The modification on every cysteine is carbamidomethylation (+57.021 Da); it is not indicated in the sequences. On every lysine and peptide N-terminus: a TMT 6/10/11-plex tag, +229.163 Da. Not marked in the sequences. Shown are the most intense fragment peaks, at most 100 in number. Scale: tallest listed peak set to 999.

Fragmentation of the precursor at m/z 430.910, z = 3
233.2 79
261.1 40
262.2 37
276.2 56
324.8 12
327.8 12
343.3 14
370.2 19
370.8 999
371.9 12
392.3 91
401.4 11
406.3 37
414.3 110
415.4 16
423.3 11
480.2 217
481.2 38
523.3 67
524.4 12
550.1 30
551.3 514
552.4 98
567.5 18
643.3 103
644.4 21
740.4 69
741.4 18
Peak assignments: y2 at 276.2; b1 at 343.3; y6^2 at 370.8; b2 at 414.3; b2 13C at 415.4; y4 at 480.2; y4 13C at 481.2; a3 at 523.3; b3 at 551.3; b3 13C at 552.4; y5 at 643.3; y5 13C at 644.4; y6 at 740.4; y6 13C at 741.4
Candidates: {"LAHPYGFTR": 0.99}
Formula: C58[13C]4H92N15[15N]O14
Monoisotopic mass: 1289.7083 Da
Matched intensity: 85%
Bonds covered: 6 of 8
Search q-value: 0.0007
Neutral mass: 1289.708 Da
Residues the ladder does not order: G6-F7, T8-R9

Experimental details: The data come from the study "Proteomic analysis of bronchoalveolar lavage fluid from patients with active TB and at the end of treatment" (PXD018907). The sample derives from Homo sapiens. BALF supernatant filtered, concentrated, albumin/IgG depleted, acetone precipitated, FASP trypsin digestion, TMT 10-plex labelling, pooled, C18 StageTip high-pH fractionation (10 fractions); nanoLC C18, Orbitrap Fusion Lumos, positive DDA SPS-MS3. Sample conditions: material: bronchoalveolar lavage fluid supernatant; mixed groups: active TB pretreatment and end of treatment in one TMT set; extract: albumin and IgG depleted, C18 StageTip fractionated peptides; fraction: fraction 7. Proteins were cut into peptides with trypsin. Instrument: Orbitrap Fusion Lumos; fragmentation: CID. Low-resolution MS/MS; allow 0.5 m/z on fragment masses.